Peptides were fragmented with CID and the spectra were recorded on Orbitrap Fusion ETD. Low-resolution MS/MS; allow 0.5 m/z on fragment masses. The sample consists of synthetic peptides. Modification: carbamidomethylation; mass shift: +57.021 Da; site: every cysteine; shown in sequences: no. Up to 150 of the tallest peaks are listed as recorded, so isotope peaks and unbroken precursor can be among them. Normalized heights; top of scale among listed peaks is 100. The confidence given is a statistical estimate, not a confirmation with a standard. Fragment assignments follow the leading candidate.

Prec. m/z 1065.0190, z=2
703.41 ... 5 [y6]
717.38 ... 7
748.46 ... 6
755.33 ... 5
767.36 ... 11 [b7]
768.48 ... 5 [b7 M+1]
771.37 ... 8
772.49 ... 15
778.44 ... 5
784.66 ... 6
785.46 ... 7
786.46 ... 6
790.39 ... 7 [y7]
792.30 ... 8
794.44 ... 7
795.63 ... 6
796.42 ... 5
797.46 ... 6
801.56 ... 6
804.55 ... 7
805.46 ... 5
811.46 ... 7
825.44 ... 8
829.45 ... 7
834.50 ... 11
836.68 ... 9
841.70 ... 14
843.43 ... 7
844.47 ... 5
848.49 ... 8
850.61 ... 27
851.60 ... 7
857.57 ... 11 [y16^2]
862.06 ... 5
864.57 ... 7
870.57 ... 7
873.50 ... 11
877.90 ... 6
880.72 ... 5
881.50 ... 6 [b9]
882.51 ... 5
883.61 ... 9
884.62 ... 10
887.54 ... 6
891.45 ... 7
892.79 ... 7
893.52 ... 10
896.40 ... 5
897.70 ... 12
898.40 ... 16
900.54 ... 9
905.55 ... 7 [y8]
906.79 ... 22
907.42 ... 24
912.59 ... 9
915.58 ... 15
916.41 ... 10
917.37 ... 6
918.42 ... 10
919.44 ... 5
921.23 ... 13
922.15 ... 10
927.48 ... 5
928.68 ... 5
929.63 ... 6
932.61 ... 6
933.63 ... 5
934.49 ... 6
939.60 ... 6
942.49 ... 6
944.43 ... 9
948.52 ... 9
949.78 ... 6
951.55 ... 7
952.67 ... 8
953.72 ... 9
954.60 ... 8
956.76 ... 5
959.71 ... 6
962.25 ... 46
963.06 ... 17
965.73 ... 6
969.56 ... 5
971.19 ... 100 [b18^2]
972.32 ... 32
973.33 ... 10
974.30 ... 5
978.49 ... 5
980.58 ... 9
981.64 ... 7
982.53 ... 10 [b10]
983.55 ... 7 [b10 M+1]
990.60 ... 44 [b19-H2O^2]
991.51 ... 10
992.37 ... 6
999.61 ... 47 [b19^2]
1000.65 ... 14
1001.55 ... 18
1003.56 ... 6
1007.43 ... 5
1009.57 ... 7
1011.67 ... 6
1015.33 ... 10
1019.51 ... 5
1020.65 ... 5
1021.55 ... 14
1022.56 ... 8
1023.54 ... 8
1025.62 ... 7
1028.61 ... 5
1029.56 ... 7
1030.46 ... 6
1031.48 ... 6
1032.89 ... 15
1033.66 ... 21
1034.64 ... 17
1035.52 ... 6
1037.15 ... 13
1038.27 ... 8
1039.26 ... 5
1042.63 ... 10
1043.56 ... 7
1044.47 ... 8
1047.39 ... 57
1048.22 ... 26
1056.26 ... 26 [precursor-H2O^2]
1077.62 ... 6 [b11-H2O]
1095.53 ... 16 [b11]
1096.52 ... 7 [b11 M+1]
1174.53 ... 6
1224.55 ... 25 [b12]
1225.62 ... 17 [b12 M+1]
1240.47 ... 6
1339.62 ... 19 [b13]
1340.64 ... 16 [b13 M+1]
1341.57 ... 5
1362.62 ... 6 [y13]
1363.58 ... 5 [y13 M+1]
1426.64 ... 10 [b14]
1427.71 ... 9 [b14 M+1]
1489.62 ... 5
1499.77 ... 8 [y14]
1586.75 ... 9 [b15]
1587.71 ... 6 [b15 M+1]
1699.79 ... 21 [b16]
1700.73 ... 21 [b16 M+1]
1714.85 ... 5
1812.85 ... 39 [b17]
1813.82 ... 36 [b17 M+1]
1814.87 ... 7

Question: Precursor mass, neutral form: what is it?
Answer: 2128.023 Da, obtained as 2 × (m/z − 1.00728).

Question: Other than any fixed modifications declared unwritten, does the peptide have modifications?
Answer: The answer is no.

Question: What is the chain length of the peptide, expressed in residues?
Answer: 20 residues.

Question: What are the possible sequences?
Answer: VGVCTLHGGTLEDSCLLQGL (99%)

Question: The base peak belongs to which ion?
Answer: m/z 971.19: b18^2, the first 18 residues (VGVCTLHGGTLEDSCLLQ), charge 2+.

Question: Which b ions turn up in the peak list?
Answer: b7, b9, b10, b11, b12, b13, b14, b15, b16, b17, b18 and b19.

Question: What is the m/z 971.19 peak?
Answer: The peak at m/z 971.19 belongs to b18^2, i.e. the first 18 residues (VGVCTLHGGTLEDSCLLQ), charge 2+.

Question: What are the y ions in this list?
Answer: y6, y7, y8, y13, y14 and y16.